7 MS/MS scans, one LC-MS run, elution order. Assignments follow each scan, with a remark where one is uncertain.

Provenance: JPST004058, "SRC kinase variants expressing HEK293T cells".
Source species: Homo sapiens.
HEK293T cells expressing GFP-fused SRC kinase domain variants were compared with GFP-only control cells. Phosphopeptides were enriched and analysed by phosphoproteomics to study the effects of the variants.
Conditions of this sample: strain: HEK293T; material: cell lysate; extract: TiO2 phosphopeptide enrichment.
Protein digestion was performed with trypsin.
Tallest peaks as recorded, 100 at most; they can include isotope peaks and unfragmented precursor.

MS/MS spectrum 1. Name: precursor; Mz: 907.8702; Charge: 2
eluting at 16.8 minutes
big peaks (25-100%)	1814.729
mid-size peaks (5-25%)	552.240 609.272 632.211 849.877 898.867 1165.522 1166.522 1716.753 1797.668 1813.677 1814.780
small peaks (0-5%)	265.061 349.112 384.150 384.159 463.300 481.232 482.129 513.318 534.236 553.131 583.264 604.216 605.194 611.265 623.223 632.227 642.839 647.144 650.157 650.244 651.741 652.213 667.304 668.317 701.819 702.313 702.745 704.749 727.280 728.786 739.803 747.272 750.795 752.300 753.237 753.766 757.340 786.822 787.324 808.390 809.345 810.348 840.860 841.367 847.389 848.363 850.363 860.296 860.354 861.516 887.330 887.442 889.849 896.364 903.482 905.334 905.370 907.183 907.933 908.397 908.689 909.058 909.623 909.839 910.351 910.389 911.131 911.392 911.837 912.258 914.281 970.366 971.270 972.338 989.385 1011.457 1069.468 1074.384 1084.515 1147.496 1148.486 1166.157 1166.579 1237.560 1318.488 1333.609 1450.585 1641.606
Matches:
#1 ENAS[Phospho]PAPGTTAEEAM[Oxidation]SR: probable
Mass error: +3.8 ppm | Share of listed intensity explained: 52% | Backbone bonds with an ion: 8 of 16 | Residues the ladder does not order: E1-A3, P5-A6, A11-E12, E13-R17
Matched peaks: parent 1814.73, parent-H2O(2+) 898.87, y11 1165.52, y11 13C 1166.52, b6-H2O 632.21, b6-H3PO4 552.24, y5 609.27, y13 1333.61, y8 910.39, y11(2+) 583.26, y8 13C 911.39, b4 482.13, y13(2+) 667.30, y11-NH3 1148.49, y14(2+) 750.80, y14-H3PO4(2+) 701.82, b7 747.27, b9 905.33, b13-NH3 1318.49, b4-H3PO4 384.15, y11-H2O 1147.50, y7 809.35, b9-H2O 887.33, y9 1011.46

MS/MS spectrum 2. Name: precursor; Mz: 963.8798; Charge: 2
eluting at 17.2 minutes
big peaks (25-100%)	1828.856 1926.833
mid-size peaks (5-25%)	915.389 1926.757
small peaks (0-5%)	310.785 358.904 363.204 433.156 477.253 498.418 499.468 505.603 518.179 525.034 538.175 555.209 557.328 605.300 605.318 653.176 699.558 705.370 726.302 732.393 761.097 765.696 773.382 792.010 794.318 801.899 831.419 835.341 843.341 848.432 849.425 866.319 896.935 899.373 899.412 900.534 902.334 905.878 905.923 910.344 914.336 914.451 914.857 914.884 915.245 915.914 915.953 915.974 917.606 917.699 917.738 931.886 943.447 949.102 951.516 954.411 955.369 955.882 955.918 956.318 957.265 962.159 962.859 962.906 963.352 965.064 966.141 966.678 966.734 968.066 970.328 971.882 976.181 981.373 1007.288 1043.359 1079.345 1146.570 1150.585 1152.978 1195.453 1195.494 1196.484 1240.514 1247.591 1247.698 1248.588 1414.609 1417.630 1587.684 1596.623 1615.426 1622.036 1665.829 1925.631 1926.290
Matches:
#1 M[Oxidation]SDYS[Phospho]PNSTGSVQNTSR: possible
#2 M[Oxidation]SDYSPNSTGS[Phospho]VQNTSR: unlikely
#3 M[Oxidation]SDY[Phospho]SPNSTGSVQNTSR: unlikely
#4 M[Oxidation]S[Phospho]DYSPNSTGSVQNTSR: unlikely
Too few site-determining ions to place the modification firmly.
Matched peaks, taking the likeliest candidate: parent 1926.76, y5 605.30, y12 1247.59, y7-H2O 773.38, y3 363.20, y12 13C 1248.59, b9-H3PO4 981.37, parent-CH4SO(2+) 931.89, parent-NH3(2+) 955.37, y8 848.43, b9 1079.35, y13 1414.61, parent-H3PO4(2+) 914.88

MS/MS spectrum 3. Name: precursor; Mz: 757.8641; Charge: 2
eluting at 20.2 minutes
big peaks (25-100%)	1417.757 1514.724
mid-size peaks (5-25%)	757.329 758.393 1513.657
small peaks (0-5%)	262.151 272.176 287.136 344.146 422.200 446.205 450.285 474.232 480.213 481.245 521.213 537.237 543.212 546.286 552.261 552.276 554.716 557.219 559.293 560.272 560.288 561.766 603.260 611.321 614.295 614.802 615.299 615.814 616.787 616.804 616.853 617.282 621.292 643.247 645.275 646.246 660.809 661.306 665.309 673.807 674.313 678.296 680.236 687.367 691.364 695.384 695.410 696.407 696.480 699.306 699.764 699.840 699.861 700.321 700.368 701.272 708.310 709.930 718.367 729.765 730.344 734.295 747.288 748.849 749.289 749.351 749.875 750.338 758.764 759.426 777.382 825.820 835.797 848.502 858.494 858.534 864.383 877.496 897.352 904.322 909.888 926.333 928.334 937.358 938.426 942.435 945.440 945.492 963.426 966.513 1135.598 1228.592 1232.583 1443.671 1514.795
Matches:
#1 APNPTATS[Phospho]PPASAPR: likely
#2 APNPTAT[Phospho]SPPASAPR: unlikely
Too few site-determining ions to place the modification firmly.
Matched peaks, taking the likeliest candidate: y7 695.38, y14 1443.67, b6 552.28, y9 963.43, y2 272.18, parent-NH3(2+) 749.35, y13(2+) 673.81, y12(2+) 616.79, b5 481.25, parent-H2O(2+) 748.85, y13(2+) 13C 674.31, y12 1232.58

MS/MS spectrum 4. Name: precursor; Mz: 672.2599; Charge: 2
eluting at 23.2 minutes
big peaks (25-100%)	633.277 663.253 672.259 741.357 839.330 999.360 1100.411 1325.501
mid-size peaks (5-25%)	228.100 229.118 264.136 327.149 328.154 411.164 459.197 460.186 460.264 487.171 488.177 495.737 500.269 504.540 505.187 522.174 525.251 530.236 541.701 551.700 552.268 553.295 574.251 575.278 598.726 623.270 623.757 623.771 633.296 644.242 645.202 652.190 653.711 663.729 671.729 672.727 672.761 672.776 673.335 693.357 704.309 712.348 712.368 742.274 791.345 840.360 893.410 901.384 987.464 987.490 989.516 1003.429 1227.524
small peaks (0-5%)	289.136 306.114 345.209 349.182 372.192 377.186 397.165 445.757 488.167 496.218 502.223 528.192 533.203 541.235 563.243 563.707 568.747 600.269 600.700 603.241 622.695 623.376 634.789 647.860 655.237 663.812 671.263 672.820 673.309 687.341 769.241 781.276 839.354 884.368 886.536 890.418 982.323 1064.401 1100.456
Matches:
#1 GWTC[Carbamidomethyl]PS[Phospho]PDSTR: probable
Mass error: +2.9 ppm | Share of listed intensity explained: 40% | Backbone bonds with an ion: 5 of 10 | Residues the ladder does not order: G1-W2, P7-R11
Matched peaks: y7 839.33, y7-H3PO4 741.36, y8 999.36, parent(2+) 672.26, y9 1100.41, parent-H2O(2+) 663.25, parent(2+) 13C 672.76, y8-H3PO4 901.38, parent-H3PO4(2+) 623.27, y5 575.28, y6 742.27, b3-H2O 327.15, parent-H3PO4(2+) 13C 623.77, b4 505.19, y9-H2O(2+) 541.70, y7-H2O(2+) 411.16, b6 769.24

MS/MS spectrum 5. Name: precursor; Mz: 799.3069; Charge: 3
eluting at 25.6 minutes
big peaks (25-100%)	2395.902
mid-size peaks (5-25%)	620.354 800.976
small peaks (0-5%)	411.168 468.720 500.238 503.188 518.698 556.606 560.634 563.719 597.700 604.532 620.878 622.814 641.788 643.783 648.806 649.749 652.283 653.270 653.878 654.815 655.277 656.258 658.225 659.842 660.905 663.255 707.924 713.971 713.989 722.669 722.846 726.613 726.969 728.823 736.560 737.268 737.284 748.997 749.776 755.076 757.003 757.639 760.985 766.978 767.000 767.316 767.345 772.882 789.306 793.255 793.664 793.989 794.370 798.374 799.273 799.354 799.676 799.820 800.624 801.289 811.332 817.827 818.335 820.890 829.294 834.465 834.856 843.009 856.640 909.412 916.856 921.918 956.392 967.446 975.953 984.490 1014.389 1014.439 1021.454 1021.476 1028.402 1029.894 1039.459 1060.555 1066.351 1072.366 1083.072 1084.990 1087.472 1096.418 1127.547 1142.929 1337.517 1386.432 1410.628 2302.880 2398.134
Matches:
#1 C[Carbamidomethyl]AHLC[Carbamidomethyl]MDSVKTS[Phospho]DDEVGS[Phospho]PK: possible
Matched peaks: parent 2395.90, b11(2+) 652.28, y10(2+) 597.70, y7 811.33, y10-H3PO4 1096.42, y17(2+) 1014.39, y3 411.17, y13-H3PO4 1410.63

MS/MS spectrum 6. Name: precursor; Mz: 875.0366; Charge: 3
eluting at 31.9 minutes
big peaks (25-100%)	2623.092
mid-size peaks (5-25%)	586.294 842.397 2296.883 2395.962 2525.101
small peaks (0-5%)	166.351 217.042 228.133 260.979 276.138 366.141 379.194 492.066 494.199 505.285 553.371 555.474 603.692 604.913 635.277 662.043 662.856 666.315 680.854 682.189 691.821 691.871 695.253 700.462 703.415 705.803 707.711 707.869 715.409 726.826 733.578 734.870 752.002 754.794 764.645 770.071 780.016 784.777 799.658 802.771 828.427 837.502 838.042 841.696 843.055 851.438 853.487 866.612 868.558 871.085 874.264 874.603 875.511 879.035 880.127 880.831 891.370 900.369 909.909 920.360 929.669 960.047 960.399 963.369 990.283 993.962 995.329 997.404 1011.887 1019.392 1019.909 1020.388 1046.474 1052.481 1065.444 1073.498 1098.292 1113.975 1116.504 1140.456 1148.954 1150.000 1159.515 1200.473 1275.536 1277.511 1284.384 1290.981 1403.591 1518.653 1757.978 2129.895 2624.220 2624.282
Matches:
#1 NLVS[Phospho]PAY[Phospho]C[Carbamidomethyl]TQESREEIPGGEAR: possible
#2 NLVS[Phospho]PAYC[Carbamidomethyl]TQES[Phospho]REEIPGGEAR: unlikely
Too few site-determining ions to place the modification firmly.
Matched peaks, taking the likeliest candidate: parent 2623.09, y19 2296.88, y6 586.29, y20 2395.96, y18(2+) 1065.44, y18 2129.90, y19(2+) 1148.95, y19-NH3(2+) 1140.46, b4 494.20, y8 828.43, b16(2+) 1019.39, b2 228.13

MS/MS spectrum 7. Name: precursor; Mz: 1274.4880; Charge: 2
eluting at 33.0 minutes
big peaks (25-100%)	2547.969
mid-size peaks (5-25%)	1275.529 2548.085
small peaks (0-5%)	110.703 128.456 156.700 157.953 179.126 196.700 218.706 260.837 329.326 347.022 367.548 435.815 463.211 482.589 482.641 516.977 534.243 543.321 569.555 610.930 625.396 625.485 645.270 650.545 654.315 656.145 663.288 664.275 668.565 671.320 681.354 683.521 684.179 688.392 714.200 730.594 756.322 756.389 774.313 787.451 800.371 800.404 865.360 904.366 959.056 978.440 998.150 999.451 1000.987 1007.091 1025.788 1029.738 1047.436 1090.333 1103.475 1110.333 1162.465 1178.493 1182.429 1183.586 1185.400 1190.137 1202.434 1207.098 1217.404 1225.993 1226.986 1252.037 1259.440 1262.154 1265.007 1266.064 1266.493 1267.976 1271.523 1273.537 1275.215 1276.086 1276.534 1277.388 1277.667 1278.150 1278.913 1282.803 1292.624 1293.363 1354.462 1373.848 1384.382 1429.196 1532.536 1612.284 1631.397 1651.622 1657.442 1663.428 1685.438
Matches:
#1 LADLEEESESWDNS[Phospho]EAEEEEK: possible
#2 LADLEEESES[Phospho]WDNSEAEEEEK: unlikely
#3 LADLEEES[Phospho]ESWDNSEAEEEEK: unlikely
Too few site-determining ions to place the modification firmly.
Matched peaks, taking the likeliest candidate: parent 2547.97, b10 1103.48, b7 800.37, y19(2+) 1182.43, y5 663.29, y5-H2O 645.27, b6 671.32, y4 534.24, y12 1532.54, b11-H2O 1271.52, y10 1259.44